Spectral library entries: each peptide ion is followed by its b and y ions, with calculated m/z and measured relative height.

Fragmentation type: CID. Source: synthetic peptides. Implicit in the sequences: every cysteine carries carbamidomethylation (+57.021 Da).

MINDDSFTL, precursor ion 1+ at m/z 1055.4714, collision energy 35
467.250 20 y4
474.202 100 b4
582.277 40 y5
589.229 250 b5
676.261 290 b6
697.304 70 y6
811.347 420 y7
823.329 759 b7
924.431 999 y8

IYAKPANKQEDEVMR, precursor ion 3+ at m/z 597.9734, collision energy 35
277.155 100 b2
306.159 30 y2
348.192 40 b3
405.228 50 y3
443.761 20 b8(2+)
453.703 30 y7(2+)
476.287 30 b4
507.790 50 b9(2+)
517.750 50 y8(2+)
534.270 140 y4
572.311 40 b10(2+)
573.340 50 b5
574.772 30 y9(2+)
610.290 90 y10(2+)
629.825 50 b11(2+)
649.297 110 y5
658.817 599 y11(2+)
694.346 20 b12(2+)
722.864 160 y12(2+)
743.880 10 b13(2+)
758.420 999 b7
778.340 160 y6
809.401 20 b14(2+)
839.914 290 y14(2+)
886.515 110 b8
906.399 110 y7
1034.494 10 y8
1316.626 20 y11

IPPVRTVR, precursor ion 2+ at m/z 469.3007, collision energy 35
175.119 160 y1
211.144 50 b2
274.187 20 y2
364.232 130 y6(2+)
375.235 40 y3
382.245 20 b7(2+)
412.759 999 y7(2+)
531.336 20 y4
563.366 30 b5
630.405 30 y5
664.414 20 b6
727.457 260 y6
763.482 180 b7
824.510 30 y7

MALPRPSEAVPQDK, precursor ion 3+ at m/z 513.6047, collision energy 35
203.085 100 b2
244.129 10 y4(2+)
262.140 10 y2
316.169 130 b3
413.222 10 b4
477.247 40 b9(2+)
485.746 20 y9(2+)
487.251 110 y4
526.781 40 b10(2+)
563.796 20 y10(2+)
586.320 10 y5
612.323 999 y11(2+)
657.357 50 y6
668.865 549 y12(2+)
704.383 360 y13(2+)
953.487 20 b9

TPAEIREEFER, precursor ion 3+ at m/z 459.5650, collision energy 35
199.108 79 b2
270.145 13 b3
399.187 53 b4
433.212 26 y6(2+)
451.230 13 y3
489.754 302 y7(2+)
554.275 197 y8(2+)
589.794 999 y9(2+)
601.788 26 b10(2+)
638.320 342 y10(2+)

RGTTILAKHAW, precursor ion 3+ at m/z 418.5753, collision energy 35
205.097 390 y1
208.616 10 b4(2+)
214.130 10 b2
265.158 10 b5(2+)
271.148 40 y4(2+)
276.134 220 y2
306.666 130 y5(2+)
315.178 30 b3
321.700 40 b6(2+)
357.219 30 b7(2+)
363.208 579 y6(2+)
413.193 430 y3
470.274 10 y8(2+)
489.796 240 b9(2+)
520.798 20 y9(2+)
525.314 999 b10(2+)
529.309 889 b5
541.288 180 y4
549.309 30 y10(2+)
612.325 559 y5
642.393 150 b6
713.430 40 b7
725.409 270 y6
841.525 90 b8

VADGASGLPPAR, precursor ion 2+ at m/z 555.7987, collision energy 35
286.140 10 b3
343.161 40 b4
414.198 80 b5
440.262 999 y4
470.746 40 y10(2+)
501.230 60 b6
610.367 140 y6
671.336 659 b8
697.399 190 y7
768.389 40 b9
825.458 30 y9
936.479 20 b11
940.485 50 y10

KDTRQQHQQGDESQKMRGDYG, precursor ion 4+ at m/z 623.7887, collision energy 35
239.103 50 y2
244.129 30 b2
349.650 20 y6(2+)
379.201 10 b6(2+)
411.151 10 y4
413.697 50 y7(2+)
441.545 30 b11(3+)
447.731 150 b7(2+)
477.727 10 y8(2+)
484.559 50 b12(3+)
490.881 10 y13(3+)
501.278 10 b4
511.760 150 b8(2+)
513.570 80 b13(3+)
521.243 340 y9(2+)
533.567 20 y14(3+)
556.256 60 b14(3+)
567.252 130 y5
575.789 100 b9(2+)
579.253 80 y15(3+)
585.764 589 y10(2+)
598.954 100 b15(3+)
604.300 70 b10(2+)
629.337 20 b5
642.634 20 b16(3+)
643.278 10 y11(2+)
661.813 549 b11(2+)
671.788 160 y12(2+)
694.668 30 b17(3+)
698.293 280 y6
713.675 40 b18(3+)
716.659 10 y18(3+)
726.335 320 b12(2+)
735.818 110 y13(2+)
750.342 999 y19(3+)
752.017 300 b19(3+)
757.395 40 b6
769.851 80 b13(2+)
788.684 589 y20(3+)
799.847 80 y14(2+)
806.372 40 b20(3+)
826.388 200 y7
833.880 100 b14(2+)
868.376 50 y15(2+)
894.454 60 b7
897.927 10 b15(2+)
932.406 20 y16(2+)
954.446 20 y8
1041.478 10 y9
1170.521 10 y10